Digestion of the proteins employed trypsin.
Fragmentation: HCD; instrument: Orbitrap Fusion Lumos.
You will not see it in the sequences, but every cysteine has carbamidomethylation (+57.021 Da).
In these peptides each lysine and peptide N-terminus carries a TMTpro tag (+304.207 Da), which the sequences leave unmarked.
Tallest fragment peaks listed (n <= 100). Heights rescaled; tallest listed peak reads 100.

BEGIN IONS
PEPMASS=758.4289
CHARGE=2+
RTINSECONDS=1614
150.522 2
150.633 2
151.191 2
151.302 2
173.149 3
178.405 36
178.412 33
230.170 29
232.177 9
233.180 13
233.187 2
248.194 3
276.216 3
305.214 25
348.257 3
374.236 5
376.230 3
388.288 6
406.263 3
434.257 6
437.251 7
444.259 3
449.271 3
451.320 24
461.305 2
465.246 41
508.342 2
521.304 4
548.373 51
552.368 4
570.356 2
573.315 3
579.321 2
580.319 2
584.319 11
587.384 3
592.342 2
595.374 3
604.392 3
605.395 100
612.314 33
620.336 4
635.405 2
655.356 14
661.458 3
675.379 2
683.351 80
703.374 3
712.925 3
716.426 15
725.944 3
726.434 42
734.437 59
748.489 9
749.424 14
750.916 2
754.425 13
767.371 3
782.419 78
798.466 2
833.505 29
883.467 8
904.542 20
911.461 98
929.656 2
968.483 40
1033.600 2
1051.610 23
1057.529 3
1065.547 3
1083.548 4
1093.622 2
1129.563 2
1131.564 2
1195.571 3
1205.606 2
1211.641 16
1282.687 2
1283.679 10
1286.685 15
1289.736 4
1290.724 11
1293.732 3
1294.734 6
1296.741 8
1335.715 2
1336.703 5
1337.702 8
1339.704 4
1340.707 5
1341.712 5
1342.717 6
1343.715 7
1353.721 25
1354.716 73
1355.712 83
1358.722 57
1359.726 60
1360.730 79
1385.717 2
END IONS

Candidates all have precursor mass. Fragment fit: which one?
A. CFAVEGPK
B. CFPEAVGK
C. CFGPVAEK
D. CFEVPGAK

Which one? A, CFAVEGPK. In terms of matched b and y ions, the counts are 13 for A, 7 for B, 6 for C and 6 for D.

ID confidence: confident, 99%
Assigned peaks: 451.320 [y1] | 548.373 [y2] | 605.395 [y3] | 734.437 [y4] | 833.505 [y5] | 904.542 [y6] | 1051.610 [y7] | 465.246 [b1] | 612.314 [b2] | 683.351 [b3] | 782.419 [b4] | 911.461 [b5] | 968.483 [b6] | 587.384 [y3-18] | 716.426 [y4-18] | 444.259 [y6-17^2] | 1033.600 [y7-18] | 437.251 [a1] | 584.319 [a2] | 655.356 [a3] | 754.425 [a4] | 883.467 [a5] | 749.424 [prec-18^2] | 305.214 [tag ion]